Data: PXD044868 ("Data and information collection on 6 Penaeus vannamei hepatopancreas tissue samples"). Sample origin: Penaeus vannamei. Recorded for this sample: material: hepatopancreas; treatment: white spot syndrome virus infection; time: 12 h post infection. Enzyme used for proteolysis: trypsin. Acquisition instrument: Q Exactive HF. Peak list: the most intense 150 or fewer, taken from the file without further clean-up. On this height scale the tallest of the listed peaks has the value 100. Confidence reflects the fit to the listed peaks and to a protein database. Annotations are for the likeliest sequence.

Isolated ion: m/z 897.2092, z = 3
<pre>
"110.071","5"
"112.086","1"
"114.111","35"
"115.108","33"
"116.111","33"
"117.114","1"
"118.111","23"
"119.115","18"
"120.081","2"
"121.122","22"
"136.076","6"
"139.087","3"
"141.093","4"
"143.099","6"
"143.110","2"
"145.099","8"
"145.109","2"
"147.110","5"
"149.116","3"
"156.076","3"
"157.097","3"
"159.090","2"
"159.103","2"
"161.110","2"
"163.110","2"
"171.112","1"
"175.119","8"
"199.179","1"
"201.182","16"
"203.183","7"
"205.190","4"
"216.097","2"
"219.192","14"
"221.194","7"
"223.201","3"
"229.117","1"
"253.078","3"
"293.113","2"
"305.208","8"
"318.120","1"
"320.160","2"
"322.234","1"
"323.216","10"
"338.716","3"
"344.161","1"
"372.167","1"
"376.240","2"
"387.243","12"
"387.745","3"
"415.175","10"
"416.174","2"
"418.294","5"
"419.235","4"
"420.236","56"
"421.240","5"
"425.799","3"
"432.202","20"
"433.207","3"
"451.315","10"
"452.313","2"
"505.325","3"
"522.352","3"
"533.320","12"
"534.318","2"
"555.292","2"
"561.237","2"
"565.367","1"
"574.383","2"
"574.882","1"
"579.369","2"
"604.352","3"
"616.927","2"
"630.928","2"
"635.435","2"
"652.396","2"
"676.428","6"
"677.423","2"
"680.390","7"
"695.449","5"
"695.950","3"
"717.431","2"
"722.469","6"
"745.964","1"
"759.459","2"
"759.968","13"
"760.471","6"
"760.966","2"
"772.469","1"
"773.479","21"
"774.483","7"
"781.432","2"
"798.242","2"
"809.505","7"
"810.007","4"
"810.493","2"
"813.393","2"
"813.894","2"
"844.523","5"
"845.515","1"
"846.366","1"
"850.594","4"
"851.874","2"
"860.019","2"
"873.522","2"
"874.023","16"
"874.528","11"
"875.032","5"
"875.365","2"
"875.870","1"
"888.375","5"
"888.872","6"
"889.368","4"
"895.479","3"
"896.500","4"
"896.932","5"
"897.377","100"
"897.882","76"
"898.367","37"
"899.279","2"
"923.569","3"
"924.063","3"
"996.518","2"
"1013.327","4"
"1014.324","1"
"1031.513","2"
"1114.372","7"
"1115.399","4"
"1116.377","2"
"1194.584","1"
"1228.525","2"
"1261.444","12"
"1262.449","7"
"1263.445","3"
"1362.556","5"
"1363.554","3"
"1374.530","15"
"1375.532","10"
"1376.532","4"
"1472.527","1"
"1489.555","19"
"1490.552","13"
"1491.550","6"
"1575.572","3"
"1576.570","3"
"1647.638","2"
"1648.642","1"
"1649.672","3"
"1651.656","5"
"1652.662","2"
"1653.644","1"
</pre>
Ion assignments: 451.32 is y1, 579.37 is y2, 676.43 is y3, 338.72 is y3^2, 773.48 is y4, 387.24 is y4^2, 844.52 is y5, 418.29 is b1, 850.59 is b2, 425.80 is b2^2, 574.38 is b5^2, 630.93 is b6^2, 695.45 is b7^2, 759.97 is b8^2, 809.51 is b9^2, 874.02 is b10^2, 923.57 is b11^2, 522.35 is b4-NH3^2, 114.11 is reporter ion, 115.11 is reporter ion, 116.11 is reporter ion, 117.11 is reporter ion, 118.11 is reporter ion, 119.12 is reporter ion, 121.12 is reporter ion, 387.75 is y4^2 iso1, 574.88 is b5^2 iso1, 695.95 is b7^2 iso1, 760.47 is b8^2 iso1, 760.97 is b8^2 iso2, 774.48 is y4 iso1, 810.01 is b9^2 iso1, 874.53 is b10^2 iso1, 875.03 is b10^2 iso2, 924.06 is b11^2 iso1
Sequence: [iTRAQ8plex]-LK[iTRAQ8plex]PLSIEEVEVAPPQK[iTRAQ8plex], 99%
Precursor mass error: -5.1 ppm
Intensity explained: 32%
Bond coverage: 13 of 15
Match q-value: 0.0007
Species: Penaeus vannamei
Neutral mass: 2688.606 Da